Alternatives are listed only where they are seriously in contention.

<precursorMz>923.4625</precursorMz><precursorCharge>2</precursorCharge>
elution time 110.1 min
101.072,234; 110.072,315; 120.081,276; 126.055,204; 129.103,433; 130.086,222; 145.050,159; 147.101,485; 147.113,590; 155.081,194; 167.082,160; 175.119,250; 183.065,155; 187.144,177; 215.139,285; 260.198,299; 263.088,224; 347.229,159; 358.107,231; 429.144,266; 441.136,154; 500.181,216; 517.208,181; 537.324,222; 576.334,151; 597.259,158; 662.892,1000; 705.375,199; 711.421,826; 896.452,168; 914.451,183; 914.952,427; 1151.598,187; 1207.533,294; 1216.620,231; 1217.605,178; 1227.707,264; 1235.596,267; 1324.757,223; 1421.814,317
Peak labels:
ion	m/z
y1	147.113
y1-H2O	129.103
parent-NH3²⁺	914.952
imm. H	110.072
y2	260.198
imm. F	120.081
b4-NH3	429.144
a1	101.072
y11	1216.620
b3-NH3	358.107
y1-NH3	130.086
b5-NH3	500.181
y7	705.375
parent-H2O²⁺	914.451
b5	517.208
y6	576.334
Proposed sequence: QMDAAINHFIESGATLK 0.90
Chemical formula: C80H128N22O26S
Theoretical neutral mass: 1844.9091 Da
Precursor mass error: +0.7 ppm
Matched intensity: 40%
Cleavages seen: 6 of 16
Organism: Chlamydomonas reinhardtii

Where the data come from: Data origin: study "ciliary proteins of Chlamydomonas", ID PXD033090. This sample is of Chlamydomonas reinhardtii origin. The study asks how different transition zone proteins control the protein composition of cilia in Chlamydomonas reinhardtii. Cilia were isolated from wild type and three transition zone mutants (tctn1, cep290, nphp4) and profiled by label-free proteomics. Sample details: strain: 21gr (CC-1690, mt+); genotype: wild type; material: cilia. Protein cleavage by trypsin. For these measurements the instrument was Q Exactive HF and fragmentation was done by HCD.